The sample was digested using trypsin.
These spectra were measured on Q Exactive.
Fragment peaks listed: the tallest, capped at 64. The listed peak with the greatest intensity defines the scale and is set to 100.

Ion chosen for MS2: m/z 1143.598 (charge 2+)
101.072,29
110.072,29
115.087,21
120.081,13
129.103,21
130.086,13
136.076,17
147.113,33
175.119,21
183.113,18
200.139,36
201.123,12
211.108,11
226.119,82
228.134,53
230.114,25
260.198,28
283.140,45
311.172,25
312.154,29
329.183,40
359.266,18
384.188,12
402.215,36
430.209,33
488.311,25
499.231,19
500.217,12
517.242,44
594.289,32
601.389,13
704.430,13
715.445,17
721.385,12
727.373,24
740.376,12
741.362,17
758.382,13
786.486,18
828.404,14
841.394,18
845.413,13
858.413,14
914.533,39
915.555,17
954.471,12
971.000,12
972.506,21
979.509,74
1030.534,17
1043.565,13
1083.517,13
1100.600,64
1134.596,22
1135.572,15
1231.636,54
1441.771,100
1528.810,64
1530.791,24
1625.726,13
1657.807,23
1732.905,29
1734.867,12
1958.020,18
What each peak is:
y1 +K	147.113
y2 +I	260.198
y3 +V	359.266
y4 +E	488.311
y5 +L	601.389
y6 +N	715.445
y7 +A	786.486
y9 +GA	914.533
y10 +E	1043.565
y11 +G	1100.600
y12 +M	1231.636
y14 +PI	1441.771
y14(2+)	721.385
y15 +S	1528.810
y17 +GF	1732.905
y19 +PQ	1958.020
y19(2+)	979.509
b2 +QV	228.134
b3 +T	329.183
b7	758.382
b8 +S	845.413
y1-H2O	129.103
y1-NH3	130.086
y19-NH3(2+)	971.000
b2-NH3	211.108
b3-H2O	311.172
b3-NH3	312.154
b6-NH3	594.289
b7-H2O	740.376
b7-NH3	741.362
b8-NH3	828.404
a1	101.072
a2	200.139
prec-H2O(2+)	1134.596
int VT-H2O	183.113
int VT	201.123
int PQ	226.119
int PQG	283.140
int TPQG	384.188
int PQGF	430.209
int PQGFS	517.242
immonium F	120.081
Match: QVTPQGFSPIMGEGAANLEVIK
Match confidence: toss-up
Other contenders: QVTPQGFSPLMGEGAANLEVIK, toss-up
Measured neutral mass: 2285.181 Da